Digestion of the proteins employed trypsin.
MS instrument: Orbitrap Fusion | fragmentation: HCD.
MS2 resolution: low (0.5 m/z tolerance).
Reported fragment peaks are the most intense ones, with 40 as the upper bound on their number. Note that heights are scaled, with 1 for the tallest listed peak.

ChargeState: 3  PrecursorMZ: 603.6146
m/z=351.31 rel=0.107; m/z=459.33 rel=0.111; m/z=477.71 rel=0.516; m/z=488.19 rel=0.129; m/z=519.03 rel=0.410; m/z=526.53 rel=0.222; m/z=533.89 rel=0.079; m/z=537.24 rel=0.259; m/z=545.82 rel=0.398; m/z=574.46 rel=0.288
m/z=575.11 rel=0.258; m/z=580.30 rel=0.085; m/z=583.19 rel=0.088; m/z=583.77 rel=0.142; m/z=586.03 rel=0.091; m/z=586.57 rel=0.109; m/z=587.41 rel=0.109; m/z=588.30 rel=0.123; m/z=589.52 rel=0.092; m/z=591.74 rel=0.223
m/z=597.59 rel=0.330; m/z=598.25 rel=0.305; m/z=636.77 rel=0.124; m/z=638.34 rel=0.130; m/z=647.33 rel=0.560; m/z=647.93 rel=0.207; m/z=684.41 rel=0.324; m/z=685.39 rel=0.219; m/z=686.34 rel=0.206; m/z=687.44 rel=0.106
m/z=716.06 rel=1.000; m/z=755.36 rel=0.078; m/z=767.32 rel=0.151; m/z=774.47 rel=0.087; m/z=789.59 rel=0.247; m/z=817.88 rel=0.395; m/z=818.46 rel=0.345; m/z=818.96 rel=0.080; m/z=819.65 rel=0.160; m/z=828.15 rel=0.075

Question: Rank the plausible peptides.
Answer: SSGFHQELRDDTGFGR (confident)

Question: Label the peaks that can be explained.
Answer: 537.24 [y5+] | 767.32 [y7+] | 519.03 [y9++] | 583.77 [y10++] | 647.33 [y11++] | 636.77 [b11++] | 755.36 [b7-H2O+] | 477.71 [y12+++ or b13+++] | 545.82 [y14+++ or b15+++] | 716.06 [y12++ or b13++] | 789.59 [y13++ or b14++] | 817.88 [y14++ or b15++] | 597.59 [precursor-H2O+++]

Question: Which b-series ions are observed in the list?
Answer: b11.

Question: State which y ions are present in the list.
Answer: y5, y7, y9, y10 and y11.